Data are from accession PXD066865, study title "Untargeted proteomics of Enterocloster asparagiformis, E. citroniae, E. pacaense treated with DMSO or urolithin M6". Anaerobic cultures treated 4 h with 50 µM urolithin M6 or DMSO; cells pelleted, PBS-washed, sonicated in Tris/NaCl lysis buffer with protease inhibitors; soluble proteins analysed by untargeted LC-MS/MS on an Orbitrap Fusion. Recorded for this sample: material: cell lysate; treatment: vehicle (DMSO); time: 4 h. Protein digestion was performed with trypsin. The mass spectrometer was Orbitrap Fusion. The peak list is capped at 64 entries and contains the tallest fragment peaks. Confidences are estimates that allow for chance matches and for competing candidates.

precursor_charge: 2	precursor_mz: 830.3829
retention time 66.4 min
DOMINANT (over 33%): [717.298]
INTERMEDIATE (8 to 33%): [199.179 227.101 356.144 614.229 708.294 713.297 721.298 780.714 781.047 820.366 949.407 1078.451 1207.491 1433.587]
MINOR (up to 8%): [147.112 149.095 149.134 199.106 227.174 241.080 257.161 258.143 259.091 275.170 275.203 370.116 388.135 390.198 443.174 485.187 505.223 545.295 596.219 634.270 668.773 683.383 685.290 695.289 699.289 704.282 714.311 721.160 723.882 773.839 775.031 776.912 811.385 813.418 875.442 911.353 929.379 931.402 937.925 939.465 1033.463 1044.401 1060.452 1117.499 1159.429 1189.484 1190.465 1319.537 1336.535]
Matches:
1. ILPEEEEVSEDDQK	confident, 99%
Mods: none; Molecular formula: C69H110N16O31; Theoretical neutral mass: 1658.7523 Da; Intensity explained: 82%; Bond coverage: 13 of 13; Source protein: DNA-directed RNA polymerase subunit omega (rpoZ, C0D0N4); Position in protein: 73-86; Taxon: [Clostridium] asparagiforme; Precursor neutral mass: 1658.751 Da
Fragment assignments:
mz,ion
147.112,y(1)
275.170,y(2)
390.198,y(3)
505.223,y(4)
634.270,y(5)
721.298,y(6)
820.366,y(7)
949.407,y(8)
1078.451,y(9)
1207.491,y(10)
1336.535,y(11)
668.773,y(11) 2+
1433.587,y(12)
717.298,y(12) 2+
773.839,y(13) 2+
227.174,b(2)
939.465,b(8)
257.161,y(2)-H2O
258.143,y(2)-NH3
931.402,y(8)-H2O
1189.484,y(10)-H2O
1190.465,y(10)-NH3
708.294,y(12)-H2O 2+
199.179,a(2)
199.106,PE-CO internal
227.101,PE internal
241.080,EE-H2O internal
259.091,EE internal
356.144,PEE internal
388.135,EEE internal
485.187,PEEE internal
614.229,PEEEE internal
713.297,PEEEEV internal